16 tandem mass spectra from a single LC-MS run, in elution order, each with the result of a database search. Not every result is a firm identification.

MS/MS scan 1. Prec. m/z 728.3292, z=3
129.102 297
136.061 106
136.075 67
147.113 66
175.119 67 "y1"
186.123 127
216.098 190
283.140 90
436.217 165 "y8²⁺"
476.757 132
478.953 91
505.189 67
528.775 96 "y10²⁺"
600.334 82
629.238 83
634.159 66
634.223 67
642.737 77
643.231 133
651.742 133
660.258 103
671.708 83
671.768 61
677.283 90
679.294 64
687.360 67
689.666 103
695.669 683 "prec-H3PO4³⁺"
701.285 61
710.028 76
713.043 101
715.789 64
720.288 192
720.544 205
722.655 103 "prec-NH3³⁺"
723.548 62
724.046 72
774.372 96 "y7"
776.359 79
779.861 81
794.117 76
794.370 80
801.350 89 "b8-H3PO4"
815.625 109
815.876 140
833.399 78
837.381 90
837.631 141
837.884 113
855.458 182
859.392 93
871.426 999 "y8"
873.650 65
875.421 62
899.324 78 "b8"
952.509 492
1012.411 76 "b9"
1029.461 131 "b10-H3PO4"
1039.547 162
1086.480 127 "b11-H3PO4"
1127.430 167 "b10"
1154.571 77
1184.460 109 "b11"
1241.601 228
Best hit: S[+79.9663]RSGSSQELDGKPSASPQER
ID confidence: 40%
Could also be: SRSGS[+79.9663]SQELDGKPSASPQER 20%; SRS[+79.9663]GSSQELDGKPSASPQER 15%; SRSGSS[+79.9663]QELDGKPSASPQER 15%
Neutral mass: 2181.966 Da

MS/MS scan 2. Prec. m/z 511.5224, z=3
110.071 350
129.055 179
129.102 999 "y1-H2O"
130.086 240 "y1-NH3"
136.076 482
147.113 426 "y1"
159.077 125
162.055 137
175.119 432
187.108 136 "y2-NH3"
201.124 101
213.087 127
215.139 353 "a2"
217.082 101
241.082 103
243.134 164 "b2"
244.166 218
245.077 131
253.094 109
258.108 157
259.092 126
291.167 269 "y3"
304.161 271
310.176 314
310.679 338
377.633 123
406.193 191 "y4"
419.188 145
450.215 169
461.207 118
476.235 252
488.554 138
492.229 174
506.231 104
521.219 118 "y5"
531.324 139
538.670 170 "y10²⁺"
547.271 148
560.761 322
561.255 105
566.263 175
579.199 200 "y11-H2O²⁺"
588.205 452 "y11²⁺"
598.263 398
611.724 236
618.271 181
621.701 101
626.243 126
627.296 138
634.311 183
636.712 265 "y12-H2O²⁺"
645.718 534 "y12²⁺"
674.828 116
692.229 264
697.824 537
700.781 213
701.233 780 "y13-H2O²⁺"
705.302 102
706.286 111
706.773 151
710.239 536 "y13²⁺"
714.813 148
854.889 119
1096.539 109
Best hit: IEDVGSDEEDDSGK + a calcium ion in place of two protons (+37.947 Da) (site open)
ID confidence: 90%
Neutral mass: 1531.545 Da

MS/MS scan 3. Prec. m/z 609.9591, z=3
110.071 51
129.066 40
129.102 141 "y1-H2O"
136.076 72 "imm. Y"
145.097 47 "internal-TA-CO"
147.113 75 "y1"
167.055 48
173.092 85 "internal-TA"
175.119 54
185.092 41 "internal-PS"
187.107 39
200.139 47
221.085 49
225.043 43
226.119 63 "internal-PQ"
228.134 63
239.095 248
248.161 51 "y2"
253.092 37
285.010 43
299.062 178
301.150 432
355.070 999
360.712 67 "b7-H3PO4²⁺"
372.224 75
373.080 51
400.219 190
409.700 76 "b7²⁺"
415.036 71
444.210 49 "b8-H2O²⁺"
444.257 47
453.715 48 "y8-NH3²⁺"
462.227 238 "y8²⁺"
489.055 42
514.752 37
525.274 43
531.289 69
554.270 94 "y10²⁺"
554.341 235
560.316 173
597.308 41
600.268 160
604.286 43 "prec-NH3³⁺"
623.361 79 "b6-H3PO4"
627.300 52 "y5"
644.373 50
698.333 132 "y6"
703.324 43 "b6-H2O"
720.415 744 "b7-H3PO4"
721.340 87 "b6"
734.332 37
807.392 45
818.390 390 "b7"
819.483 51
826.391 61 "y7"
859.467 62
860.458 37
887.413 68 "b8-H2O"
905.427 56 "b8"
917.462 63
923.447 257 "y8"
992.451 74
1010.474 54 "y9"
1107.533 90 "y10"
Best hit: RKS[+79.9663]PTAPSPQAYSETK
ID confidence: 85%
Elemental formula: C75H123N22O29P
Neutral mass: 1826.855 Da
Residues whose order the peaks leave open: R1-A6, Y12-E14

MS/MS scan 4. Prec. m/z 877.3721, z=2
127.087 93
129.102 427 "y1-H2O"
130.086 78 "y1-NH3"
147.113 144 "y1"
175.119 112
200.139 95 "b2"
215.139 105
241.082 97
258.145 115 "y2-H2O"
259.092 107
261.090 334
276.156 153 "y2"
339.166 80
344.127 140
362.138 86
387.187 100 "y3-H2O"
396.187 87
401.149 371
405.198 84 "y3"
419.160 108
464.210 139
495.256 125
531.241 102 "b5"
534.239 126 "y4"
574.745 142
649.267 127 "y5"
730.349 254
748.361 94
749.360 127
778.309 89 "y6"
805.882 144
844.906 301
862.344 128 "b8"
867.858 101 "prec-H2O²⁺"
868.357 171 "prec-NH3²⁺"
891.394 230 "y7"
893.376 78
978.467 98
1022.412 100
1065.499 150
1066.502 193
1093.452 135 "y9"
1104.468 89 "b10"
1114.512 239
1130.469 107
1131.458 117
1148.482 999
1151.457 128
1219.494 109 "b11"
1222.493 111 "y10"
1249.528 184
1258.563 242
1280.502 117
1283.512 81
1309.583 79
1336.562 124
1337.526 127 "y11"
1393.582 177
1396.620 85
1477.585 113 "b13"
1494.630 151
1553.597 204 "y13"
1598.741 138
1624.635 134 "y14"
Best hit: KASEDESDLEDEEEK at M+1
ID confidence: 99%
Elemental formula: C69H109N17O36
Neutral mass: 1752.730 Da (M+1 peak)
Residues whose order the peaks leave open: S3-E4, S7-D8

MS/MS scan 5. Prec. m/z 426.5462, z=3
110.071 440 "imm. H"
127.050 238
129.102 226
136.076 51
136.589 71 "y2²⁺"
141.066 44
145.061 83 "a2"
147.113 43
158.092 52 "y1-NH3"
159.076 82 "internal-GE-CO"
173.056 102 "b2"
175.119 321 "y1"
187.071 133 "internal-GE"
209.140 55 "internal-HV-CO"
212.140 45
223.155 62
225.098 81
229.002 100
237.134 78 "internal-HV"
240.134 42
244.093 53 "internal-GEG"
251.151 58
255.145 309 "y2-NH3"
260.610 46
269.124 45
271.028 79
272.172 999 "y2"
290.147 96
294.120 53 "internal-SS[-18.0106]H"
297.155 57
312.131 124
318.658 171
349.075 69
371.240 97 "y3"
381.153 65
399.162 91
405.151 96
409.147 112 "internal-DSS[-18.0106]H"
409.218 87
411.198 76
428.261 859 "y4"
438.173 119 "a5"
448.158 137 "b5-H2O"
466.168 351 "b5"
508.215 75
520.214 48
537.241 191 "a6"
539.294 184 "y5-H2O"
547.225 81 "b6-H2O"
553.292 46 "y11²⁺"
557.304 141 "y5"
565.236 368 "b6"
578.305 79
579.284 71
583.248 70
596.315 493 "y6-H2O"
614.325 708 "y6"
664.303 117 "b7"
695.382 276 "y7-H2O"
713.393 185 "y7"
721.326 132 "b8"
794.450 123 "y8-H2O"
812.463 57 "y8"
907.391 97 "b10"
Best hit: GDSS[-18.0106]HVVGEGVPR
ID confidence: 45%
Could also be: GDS[-18.0106]SHVVGEGVPR 45%
Neutral mass: 1276.617 Da

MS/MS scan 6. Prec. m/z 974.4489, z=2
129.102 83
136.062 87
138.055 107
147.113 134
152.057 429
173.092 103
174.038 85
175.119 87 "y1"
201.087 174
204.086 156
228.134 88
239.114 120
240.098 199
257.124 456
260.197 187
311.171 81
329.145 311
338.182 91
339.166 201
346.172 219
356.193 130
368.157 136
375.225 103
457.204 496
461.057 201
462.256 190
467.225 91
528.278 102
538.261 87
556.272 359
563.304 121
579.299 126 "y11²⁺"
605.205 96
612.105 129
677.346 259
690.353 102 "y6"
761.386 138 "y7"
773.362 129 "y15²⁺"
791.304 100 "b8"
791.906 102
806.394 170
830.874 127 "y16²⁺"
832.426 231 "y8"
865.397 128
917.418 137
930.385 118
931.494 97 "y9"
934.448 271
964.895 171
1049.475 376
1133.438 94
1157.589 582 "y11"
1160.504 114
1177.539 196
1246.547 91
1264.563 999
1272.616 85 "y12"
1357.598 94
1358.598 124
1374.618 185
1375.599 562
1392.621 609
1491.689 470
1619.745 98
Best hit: VSTN[+0.9840]GSEDPEVAASGENKR
ID confidence: 90%
Elemental formula: C77H126N24O35
Neutral mass: 1946.883 Da
Residues whose order the peaks leave open: V1-T3, G5-E7, P9-E10, S14-K18

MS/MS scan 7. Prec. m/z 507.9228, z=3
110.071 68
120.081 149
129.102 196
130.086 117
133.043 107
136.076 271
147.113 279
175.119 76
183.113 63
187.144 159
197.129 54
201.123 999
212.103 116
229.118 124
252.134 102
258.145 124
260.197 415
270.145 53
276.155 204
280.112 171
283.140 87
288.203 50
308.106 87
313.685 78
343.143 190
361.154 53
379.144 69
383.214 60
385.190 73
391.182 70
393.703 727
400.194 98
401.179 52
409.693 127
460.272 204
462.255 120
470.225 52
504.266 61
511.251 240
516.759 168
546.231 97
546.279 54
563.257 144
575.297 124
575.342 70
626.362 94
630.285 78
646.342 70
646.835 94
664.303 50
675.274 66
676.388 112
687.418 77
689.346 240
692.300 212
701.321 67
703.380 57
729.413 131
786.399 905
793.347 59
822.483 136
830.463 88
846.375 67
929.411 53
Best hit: no peptide assigned
Neutral mass: 1520.747 Da

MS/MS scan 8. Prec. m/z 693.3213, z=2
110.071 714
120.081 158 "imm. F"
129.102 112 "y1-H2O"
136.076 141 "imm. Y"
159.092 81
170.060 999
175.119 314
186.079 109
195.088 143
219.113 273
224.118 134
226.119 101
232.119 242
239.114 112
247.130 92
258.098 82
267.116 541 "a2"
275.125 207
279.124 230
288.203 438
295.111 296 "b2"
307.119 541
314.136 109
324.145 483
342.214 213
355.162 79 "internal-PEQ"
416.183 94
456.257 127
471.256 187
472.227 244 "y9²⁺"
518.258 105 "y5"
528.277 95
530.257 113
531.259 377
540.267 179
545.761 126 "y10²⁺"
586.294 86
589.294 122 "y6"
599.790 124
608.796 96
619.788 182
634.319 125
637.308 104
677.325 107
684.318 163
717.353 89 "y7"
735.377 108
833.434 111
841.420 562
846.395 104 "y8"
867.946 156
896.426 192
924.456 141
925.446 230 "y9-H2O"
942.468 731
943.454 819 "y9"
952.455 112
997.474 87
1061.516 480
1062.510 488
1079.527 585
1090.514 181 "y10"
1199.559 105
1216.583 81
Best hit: YMFPEQAGQEGK at M+1
ID confidence: 90%
Elemental formula: C61H89N15O20S
Neutral mass: 1384.628 Da (M+1 peak)
Residues whose order the peaks leave open: Y1-M2, G8-K12

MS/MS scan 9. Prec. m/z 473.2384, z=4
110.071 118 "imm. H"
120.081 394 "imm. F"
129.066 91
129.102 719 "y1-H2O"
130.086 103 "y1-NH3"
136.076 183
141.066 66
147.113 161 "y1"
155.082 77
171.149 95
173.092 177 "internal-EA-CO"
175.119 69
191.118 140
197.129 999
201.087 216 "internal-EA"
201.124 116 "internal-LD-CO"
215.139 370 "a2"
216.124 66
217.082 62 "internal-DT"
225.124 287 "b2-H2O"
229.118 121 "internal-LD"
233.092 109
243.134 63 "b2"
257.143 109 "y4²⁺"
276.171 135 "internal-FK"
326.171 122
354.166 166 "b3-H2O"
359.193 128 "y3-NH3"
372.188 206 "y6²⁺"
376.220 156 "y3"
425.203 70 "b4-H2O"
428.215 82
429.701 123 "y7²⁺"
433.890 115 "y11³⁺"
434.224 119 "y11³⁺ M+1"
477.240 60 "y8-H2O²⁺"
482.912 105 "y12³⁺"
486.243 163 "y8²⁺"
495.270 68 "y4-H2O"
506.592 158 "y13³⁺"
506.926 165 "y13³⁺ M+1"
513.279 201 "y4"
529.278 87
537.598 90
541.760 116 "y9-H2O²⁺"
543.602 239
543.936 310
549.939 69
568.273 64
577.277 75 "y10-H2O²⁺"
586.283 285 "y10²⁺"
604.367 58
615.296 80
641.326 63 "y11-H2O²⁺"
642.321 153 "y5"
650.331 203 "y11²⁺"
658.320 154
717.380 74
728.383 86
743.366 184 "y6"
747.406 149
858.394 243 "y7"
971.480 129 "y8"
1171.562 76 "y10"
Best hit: ELEAFKAELDTEHTQK at M+1
ID confidence: 99%
Elemental formula: C82H129N21O30
Neutral mass: 1888.924 Da (M+1 peak)
Residues whose order the peaks leave open: E1-L2, A7-E8, T14-Q15

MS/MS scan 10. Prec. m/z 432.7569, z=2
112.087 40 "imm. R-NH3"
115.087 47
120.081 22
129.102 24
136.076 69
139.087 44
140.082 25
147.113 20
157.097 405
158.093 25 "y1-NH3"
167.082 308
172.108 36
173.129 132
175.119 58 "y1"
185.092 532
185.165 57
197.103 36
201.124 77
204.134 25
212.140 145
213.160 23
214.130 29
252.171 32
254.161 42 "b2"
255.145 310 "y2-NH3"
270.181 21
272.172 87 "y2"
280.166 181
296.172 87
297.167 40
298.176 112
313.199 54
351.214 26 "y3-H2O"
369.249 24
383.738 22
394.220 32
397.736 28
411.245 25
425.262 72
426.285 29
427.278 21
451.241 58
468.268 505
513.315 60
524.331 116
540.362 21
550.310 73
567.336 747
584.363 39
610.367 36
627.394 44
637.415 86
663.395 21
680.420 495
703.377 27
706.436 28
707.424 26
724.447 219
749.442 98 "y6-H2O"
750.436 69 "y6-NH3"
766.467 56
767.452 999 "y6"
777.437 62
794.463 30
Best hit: PRLEPPR
ID confidence: 90%
Elemental formula: C38H65N13O10
Neutral mass: 863.499 Da
Residues whose order the peaks leave open: L3-P5

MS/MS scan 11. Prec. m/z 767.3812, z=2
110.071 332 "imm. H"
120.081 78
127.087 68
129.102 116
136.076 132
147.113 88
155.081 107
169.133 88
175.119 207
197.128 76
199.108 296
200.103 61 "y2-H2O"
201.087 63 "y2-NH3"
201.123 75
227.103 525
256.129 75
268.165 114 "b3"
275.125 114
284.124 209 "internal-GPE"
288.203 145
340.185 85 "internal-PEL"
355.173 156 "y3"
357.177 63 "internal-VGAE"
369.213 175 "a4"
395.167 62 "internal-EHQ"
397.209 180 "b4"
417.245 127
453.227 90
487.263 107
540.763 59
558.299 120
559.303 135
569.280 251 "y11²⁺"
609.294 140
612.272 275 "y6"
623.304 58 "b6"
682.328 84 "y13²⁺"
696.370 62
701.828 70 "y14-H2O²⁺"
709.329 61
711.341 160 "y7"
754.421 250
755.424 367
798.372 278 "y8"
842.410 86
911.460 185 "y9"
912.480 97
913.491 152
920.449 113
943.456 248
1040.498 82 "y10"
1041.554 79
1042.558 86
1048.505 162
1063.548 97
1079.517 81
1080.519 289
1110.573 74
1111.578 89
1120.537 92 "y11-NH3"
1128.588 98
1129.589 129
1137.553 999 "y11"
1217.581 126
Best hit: LGPEPELSVGAEHQA
ID confidence: 99%
Elemental formula: C66H104N18O24
Neutral mass: 1532.748 Da
Residues whose order the peaks leave open: L1-G2, G10-E12, H13-A15

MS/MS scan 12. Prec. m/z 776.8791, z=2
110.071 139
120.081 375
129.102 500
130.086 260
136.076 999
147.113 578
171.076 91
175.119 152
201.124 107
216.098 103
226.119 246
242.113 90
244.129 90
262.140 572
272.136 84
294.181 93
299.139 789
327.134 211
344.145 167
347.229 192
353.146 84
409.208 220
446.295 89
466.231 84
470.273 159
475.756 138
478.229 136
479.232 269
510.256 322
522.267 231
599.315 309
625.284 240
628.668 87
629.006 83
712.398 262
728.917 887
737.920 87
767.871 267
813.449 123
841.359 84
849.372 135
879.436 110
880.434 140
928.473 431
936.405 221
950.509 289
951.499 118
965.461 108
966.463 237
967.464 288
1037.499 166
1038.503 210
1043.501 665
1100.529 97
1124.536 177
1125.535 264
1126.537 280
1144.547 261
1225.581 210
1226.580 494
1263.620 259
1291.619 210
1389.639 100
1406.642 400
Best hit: no reliable match
Neutral mass: 1551.744 Da

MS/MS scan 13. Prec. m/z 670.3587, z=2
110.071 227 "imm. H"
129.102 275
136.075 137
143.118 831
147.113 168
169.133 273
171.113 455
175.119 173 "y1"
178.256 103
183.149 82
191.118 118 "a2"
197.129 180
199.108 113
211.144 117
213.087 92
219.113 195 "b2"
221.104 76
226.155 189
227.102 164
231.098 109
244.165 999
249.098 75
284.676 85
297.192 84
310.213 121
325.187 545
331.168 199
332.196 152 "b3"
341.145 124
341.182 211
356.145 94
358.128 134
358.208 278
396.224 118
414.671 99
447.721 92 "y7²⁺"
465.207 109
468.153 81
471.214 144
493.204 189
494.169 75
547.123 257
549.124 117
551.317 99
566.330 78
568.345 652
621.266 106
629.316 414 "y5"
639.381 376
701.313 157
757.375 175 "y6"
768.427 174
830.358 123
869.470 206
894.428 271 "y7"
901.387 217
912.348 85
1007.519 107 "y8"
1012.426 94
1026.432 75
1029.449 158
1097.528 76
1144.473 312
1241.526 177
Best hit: AFLLHQPWNGR at M+1
ID confidence: 99%
Elemental formula: C63H91N19O14
Neutral mass: 1338.703 Da (M+1 peak)
Residues whose order the peaks leave open: A1-F2, P7-G10

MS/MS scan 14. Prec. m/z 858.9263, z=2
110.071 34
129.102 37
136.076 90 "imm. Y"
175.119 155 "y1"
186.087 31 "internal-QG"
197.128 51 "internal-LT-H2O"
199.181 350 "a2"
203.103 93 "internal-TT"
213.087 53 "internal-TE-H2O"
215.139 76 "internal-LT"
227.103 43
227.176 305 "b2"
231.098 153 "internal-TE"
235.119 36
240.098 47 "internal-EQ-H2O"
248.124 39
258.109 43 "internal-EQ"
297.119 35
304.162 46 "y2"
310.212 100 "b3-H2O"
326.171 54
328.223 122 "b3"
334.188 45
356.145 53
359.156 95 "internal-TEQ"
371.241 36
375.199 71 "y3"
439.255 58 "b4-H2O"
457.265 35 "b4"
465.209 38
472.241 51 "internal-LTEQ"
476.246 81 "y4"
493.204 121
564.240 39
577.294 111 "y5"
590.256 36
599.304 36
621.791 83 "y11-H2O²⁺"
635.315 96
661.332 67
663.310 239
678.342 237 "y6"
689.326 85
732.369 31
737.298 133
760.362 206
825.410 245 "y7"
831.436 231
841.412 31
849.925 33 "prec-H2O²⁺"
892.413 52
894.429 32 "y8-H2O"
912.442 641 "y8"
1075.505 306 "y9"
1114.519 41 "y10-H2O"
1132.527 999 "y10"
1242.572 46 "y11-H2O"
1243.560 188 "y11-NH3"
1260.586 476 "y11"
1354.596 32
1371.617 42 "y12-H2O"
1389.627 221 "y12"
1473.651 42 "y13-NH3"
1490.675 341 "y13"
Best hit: ILTEQGYSFTTTAER
ID confidence: 75%
Neutral mass: 1715.838 Da

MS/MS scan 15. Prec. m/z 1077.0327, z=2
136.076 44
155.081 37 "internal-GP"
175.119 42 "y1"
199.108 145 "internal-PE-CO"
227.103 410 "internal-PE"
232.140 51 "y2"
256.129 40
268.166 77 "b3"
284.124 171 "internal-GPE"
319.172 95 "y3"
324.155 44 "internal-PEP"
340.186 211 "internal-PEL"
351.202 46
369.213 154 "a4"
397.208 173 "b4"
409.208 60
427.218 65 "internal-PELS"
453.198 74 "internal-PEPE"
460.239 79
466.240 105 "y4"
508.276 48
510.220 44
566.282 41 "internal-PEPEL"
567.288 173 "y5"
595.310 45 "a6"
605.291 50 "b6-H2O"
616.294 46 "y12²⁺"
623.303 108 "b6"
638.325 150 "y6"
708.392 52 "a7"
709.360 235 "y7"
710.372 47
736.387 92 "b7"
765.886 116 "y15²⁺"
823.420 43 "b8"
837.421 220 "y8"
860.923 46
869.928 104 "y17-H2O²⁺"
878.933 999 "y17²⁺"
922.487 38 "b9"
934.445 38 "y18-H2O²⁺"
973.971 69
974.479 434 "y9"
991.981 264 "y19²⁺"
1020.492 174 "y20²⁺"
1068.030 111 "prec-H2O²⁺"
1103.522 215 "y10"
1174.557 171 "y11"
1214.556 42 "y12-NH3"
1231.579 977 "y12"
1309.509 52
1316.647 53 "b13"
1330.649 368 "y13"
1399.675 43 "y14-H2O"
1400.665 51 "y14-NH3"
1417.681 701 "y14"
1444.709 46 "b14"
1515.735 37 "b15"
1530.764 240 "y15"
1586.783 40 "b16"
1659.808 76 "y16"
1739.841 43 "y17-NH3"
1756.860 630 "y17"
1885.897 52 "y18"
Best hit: LGPEPELSVGAEHQAATFSGR
ID confidence: 99%
Elemental formula: C93H145N27O32
Neutral mass: 2152.051 Da
Residues whose order the peaks leave open: none

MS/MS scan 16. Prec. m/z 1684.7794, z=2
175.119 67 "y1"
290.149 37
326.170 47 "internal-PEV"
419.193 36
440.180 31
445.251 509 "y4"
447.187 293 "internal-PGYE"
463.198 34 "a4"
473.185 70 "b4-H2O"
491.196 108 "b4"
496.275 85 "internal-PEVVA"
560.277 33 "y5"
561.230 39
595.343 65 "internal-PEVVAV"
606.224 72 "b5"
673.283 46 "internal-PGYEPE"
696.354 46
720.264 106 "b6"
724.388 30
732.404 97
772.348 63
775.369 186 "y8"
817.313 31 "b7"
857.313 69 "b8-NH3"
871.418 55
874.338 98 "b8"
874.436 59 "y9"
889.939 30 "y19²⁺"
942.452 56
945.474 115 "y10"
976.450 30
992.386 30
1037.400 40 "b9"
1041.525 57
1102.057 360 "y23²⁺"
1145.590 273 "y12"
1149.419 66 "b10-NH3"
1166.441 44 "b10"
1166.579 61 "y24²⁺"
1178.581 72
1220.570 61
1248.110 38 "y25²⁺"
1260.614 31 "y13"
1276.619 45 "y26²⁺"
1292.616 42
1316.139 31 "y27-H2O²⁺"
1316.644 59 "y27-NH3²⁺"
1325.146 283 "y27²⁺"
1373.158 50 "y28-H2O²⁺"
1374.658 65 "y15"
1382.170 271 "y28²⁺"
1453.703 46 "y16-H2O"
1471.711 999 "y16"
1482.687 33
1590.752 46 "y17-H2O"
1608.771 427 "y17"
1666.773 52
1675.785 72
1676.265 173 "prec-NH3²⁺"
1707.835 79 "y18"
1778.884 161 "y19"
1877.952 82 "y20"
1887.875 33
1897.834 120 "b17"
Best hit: C[+39.9949]FSIDNPGYEPEVVAVHPGGDTVAVGGTDGNVR
ID confidence: 70%
Neutral mass: 3367.544 Da

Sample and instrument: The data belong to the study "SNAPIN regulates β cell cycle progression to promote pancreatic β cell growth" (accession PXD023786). The analysed material came from Mus musculus. The study asks how SNAPIN promotes pancreatic beta cell growth. Flag-tagged SNAPIN or an empty vector was expressed in mouse Min6 beta cells and immunoprecipitated with Flag beads in triplicate, and the bound proteins were identified by LC-MS/MS to find SNAPIN-interacting proteins. Anti-Flag immunoprecipitation eluates from Min6 cells were reduced with DTT, alkylated with iodoacetamide, digested with trypsin on 10 kDa filters (FASP), desalted on StageTips, and analysed by shotgun LC-MS/MS on an Orbitrap Fusion Lumos. Recorded for this sample: strain: Min6; material: pancreatic beta cell line cells; treatment: anti-Flag pull-down; extract: Flag immunoprecipitation eluate. Digestion: trypsin. Instrument: Orbitrap Fusion Lumos; fragmentation: HCD.